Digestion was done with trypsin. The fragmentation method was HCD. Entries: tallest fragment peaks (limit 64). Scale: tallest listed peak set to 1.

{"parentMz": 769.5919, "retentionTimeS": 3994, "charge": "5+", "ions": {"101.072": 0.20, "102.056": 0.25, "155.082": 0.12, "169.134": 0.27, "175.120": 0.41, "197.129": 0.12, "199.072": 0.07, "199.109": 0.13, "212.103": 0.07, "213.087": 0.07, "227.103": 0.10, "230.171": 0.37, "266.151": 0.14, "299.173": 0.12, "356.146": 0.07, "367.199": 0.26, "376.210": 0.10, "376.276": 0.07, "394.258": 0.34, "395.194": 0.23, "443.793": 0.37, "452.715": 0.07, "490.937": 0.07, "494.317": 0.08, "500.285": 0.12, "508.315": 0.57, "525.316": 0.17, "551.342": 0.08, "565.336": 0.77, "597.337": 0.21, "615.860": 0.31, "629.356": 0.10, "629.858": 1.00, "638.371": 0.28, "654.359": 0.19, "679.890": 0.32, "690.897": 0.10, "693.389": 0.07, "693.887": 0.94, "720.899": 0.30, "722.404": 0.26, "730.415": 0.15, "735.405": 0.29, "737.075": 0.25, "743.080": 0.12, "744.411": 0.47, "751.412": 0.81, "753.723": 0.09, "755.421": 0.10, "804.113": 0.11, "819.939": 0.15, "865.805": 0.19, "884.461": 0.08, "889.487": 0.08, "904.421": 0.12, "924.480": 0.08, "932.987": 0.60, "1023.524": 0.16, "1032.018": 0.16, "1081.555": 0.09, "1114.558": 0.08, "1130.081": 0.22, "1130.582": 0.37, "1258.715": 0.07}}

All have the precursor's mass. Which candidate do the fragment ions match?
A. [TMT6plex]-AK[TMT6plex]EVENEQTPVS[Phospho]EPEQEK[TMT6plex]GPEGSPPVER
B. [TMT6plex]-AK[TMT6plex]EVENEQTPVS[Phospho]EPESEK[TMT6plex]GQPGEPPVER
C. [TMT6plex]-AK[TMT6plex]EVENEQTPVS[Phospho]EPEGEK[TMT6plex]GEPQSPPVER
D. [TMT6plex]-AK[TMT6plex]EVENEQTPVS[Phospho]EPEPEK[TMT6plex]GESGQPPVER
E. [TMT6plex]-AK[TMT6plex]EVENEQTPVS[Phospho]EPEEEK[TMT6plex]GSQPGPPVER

E, peptide [TMT6plex]-AK[TMT6plex]EVENEQTPVS[Phospho]EPEEEK[TMT6plex]GSQPGPPVER.

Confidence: 0.98
Marked peaks:
Q immonium: 101.072
E immonium: 102.056
internal PG: 155.082
internal PV-CO: 169.134
y1: 175.120
internal PV: 197.129
internal TP: 199.109
internal EP: 227.103
whole tag: 230.171
y5++: 299.173
internal EPE: 356.146
y7++: 376.210
b3++: 394.258
b4++: 443.793
y4: 500.285
b5++: 508.315
b6++: 565.336
y5: 597.337
b7++: 629.858
y6: 654.359
y11++: 690.897
b8++: 693.887
b9-H2O++: 735.405
b9++: 744.411
y7: 751.412
y12++: 755.421
y13++: 819.939
y14++: 884.461
y15-NH3++: 924.480
y15++: 932.987
y10: 1023.524
y17-H3PO4++: 1032.018
y18-H3PO4++: 1081.555
y19-H3PO4++: 1130.081
y19-H3PO4++ iso1: 1130.582
b7: 1258.715